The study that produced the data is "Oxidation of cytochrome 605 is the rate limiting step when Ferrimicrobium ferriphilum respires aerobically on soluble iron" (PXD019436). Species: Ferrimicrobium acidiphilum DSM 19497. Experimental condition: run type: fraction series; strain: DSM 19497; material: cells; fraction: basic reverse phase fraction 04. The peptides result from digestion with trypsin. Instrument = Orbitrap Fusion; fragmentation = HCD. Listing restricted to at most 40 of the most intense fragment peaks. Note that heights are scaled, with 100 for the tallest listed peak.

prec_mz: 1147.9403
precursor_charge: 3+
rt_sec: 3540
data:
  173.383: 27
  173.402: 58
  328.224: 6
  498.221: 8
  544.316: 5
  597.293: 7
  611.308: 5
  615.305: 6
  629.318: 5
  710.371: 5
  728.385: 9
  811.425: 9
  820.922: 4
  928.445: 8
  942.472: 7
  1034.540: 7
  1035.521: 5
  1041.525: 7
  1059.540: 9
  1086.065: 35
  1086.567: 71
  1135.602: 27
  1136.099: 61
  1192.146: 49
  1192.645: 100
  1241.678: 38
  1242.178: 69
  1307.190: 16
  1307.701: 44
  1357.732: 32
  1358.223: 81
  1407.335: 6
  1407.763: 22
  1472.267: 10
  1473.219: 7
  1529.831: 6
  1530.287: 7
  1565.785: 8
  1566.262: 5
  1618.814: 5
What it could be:
  LSIADEVTMVIVPDLVTAATRPDGTIDLAMWK (0.90)
Molecular formula: C153H253N37O48S2
Precursor error: +1.6 ppm
Intensity explained: 77%
Bonds covered: 8 of 31
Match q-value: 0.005
Observed mass: 3440.799 Da
Residues the ladder does not order: L1-E6, P13-D23, G24-K32
Assignments: b6-H2O = 611.308 | y11-NH3^2 = 615.305 | b6 = 629.318 | b7-H2O = 710.371 | b7 = 728.385 | b8-H2O = 811.425 | b9-H2O = 942.472 | y9 = 1034.540 | b10-H2O = 1041.525 | b10 = 1059.540 | y20^2 = 1086.065 | y20^2 isotope = 1086.567 | y21^2 = 1135.602 | y21^2 isotope = 1136.099 | y22^2 = 1192.146 | y22^2 isotope = 1192.645 | y23^2 = 1241.678 | y23^2 isotope = 1242.178 | y24^2 = 1307.190 | y24^2 isotope = 1307.701 | y25^2 = 1357.732 | y25^2 isotope = 1358.223